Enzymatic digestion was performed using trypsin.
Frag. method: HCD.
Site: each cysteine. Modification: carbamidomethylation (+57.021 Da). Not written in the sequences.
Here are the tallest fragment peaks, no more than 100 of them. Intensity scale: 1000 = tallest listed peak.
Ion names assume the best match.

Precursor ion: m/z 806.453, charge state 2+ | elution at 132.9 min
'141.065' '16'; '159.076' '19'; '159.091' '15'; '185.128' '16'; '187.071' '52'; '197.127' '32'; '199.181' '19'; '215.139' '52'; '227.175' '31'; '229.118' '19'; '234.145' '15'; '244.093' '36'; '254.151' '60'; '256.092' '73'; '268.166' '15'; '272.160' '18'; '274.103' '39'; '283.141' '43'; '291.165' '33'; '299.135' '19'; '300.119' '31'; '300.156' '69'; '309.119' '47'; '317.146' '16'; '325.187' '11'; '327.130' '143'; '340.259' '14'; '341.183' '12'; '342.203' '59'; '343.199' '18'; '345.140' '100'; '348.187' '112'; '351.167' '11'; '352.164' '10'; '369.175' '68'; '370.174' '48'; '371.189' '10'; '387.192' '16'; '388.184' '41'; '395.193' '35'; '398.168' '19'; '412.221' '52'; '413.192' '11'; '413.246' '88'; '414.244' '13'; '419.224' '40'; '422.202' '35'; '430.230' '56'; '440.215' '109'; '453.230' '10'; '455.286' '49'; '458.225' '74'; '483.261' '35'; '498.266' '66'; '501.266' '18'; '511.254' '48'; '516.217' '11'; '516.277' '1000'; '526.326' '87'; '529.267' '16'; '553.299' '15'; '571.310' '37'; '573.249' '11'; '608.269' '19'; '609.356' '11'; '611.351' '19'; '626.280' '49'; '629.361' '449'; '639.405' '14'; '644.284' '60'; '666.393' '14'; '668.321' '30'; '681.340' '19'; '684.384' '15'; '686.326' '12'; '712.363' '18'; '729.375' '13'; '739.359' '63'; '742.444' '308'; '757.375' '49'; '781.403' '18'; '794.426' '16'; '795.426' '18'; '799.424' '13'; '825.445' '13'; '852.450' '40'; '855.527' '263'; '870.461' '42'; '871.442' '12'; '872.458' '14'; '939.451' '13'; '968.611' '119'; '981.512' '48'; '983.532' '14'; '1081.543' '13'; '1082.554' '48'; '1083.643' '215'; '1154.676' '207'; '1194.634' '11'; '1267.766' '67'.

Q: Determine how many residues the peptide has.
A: Peptide length = 17 residues.

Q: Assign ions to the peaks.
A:
234.15,y2 +SK
291.17,y3 +G
348.19,y4 +G
419.22,y5 +A
516.28,y6 +P
629.36,y7 +L
742.44,y8 +I
855.53,y9 +L
968.61,y10 +L
1083.64,y11 +D
1154.68,y12 +A
1267.77,y13 +L
187.07,b2 +AD
244.09,b3 +G
345.14,b4 +T
458.23,b5 +L
529.27,b6 +A
644.28,b7 +D
757.38,b8 +L
870.46,b9 +L
983.53,b10 +I
498.27,y6-H2O
611.35,y7-H2O
327.13,b4-H2O
440.22,b5-H2O
511.25,b6-H2O
626.28,b7-H2O
739.36,b8-H2O
852.45,b9-H2O
159.08,a2
317.15,a4
430.23,a5
501.27,a6
729.38,a8
185.13,int LA
197.13,int TL-H2O
199.18,int LL-CO
215.14,int TL
227.18,int LL
229.12,int DL
254.15,int GTL-H2O
256.09,int DGT-H2O
272.16,int GTL
274.10,int DGT
283.14,int PAGG
300.16,int LAD
340.26,int LLI
342.20,int DLL
343.20,int GTLA
370.17,int PAGGS
455.29,int DLLI

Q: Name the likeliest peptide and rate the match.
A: ADGTLADLLILPAGGSK
Match confidence: 0.99
Other possibilities: none

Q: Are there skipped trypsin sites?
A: No missed sites.

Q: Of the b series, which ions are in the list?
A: b2, b3, b4, b5, b6, b7, b8, b9 and b10.